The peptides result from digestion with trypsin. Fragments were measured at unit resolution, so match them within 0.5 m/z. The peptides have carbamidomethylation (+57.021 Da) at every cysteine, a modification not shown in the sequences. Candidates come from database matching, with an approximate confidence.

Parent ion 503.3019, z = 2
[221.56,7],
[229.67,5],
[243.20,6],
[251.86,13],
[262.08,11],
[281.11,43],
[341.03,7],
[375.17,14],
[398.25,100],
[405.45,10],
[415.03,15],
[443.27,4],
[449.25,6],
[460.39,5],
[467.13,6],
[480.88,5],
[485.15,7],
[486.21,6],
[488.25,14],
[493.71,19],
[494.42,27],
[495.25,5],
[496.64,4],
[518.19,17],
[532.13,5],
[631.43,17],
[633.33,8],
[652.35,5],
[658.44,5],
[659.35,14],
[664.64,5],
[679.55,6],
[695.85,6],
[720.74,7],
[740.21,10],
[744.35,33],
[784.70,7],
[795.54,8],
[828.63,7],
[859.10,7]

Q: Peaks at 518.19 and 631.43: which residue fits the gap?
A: Gap 113.24: leucine or isoleucine (L/I), residue mass 113.08.

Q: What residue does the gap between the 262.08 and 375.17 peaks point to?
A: gap=113.09; residue=leucine or isoleucine (L/I); residue mass=113.08

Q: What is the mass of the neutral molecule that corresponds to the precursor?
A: By the relation M = (m/z − 1.00728) × 2, M is 1004.589 Da.

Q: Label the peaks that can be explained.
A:
y2	262.08
y3	375.17
y7^2	398.25
y4	488.25
p-H2O^2	494.42
b5	518.19
b6	631.43
b7	744.35
y7	795.54

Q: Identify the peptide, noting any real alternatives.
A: [-17.0265]-QVPPILLDK [98%]

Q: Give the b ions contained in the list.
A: b5, b6 and b7.

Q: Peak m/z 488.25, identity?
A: The ion observed at m/z 488.25 is y4. It represents the last 4 residues (LLDK), charge 1+.

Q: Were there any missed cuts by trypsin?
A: No missed sites.